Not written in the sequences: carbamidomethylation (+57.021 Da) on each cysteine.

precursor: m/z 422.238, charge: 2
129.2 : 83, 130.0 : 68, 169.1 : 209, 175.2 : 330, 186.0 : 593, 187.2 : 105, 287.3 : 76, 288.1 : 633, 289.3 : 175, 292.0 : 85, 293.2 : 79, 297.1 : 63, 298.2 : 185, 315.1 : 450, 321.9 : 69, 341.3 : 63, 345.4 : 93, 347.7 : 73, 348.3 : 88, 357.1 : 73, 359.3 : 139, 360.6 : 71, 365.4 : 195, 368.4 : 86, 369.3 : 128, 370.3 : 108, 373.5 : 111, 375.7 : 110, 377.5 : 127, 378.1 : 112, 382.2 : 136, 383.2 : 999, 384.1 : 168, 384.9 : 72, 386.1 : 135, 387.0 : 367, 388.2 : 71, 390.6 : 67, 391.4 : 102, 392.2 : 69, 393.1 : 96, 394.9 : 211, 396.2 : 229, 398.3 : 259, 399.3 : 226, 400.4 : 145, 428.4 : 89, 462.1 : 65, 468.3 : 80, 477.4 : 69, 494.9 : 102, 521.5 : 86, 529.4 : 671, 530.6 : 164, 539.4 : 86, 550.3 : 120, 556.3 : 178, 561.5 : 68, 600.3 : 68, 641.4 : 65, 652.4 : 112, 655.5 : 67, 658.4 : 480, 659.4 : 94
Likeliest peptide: ANELQLR
Confidence: 0.90
Monoisotopic mass: 842.4610 Da | Intensity explained: 43% | Neutral mass: 842.461 Da | Residues the ladder does not order: none
Labelled peaks: {"y1 +R": 175.2, "y2 +L": 288.1, "y4 +LQ": 529.4, "y5 +E": 658.4, "y6²⁺ +N": 387.0, "b2 +AN": 186.0, "b3 +E": 315.1, "b4 +L": 428.4, "b5 +Q": 556.3, "y3-H2O": 398.3, "b2-NH3": 169.1, "b3-H2O": 297.1, "a3": 287.3, "y4 M+1": 530.6, "y5 M+1": 659.4}

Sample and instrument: Sample from Homo sapiens. The sample: strain: 38HK (HPV38 E6/E7-transformed keratinocytes); material: nuclear protein extract; extract: tandem affinity purification (IgG then calmodulin). Enzymatic digestion was performed using trypsin. Precursors were fragmented using CID; instrument: LTQ Orbitrap Elite. Fragment tolerance: 0.5 m/z.